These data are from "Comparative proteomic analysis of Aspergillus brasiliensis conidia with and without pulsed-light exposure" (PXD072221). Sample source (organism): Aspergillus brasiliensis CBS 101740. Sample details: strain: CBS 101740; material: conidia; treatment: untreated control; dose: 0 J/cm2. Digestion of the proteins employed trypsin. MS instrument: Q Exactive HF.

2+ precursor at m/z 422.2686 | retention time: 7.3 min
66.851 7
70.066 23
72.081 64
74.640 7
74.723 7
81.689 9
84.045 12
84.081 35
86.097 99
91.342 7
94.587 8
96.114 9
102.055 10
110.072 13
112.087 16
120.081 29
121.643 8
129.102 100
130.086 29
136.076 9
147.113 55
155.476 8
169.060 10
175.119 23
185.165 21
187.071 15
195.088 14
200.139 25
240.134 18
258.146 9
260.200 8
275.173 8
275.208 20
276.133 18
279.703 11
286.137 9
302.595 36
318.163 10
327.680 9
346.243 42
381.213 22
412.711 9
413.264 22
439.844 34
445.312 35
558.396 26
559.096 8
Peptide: EGVLVAKK (confident, 99%)
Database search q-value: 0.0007
Protein match: Plectin/eS10 N-terminal domain-containing protein (ASPBRDRAFT_205502, A0A1L9UNZ4)
Position in protein: 37-44
Neutral mass: 842.523 Da
Order not shown by the fragments: E1-G2
Ion assignments: 72.081 (immonium V); 84.045 (immonium E-18); 84.081 (immonium K-17); 86.097 (immonium L/I); 102.055 (a1); 129.102 (y1-18); 130.086 (y1-17); 147.113 (y1); 169.060 (b2-18); 187.071 (b2); 200.139 (internal AK); 258.146 (a3); 275.208 (y2); 279.703 (y5^2); 286.137 (b3); 346.243 (y3); 381.213 (b4-18); 413.264 (parent-18^2); 445.312 (y4); 558.396 (y5)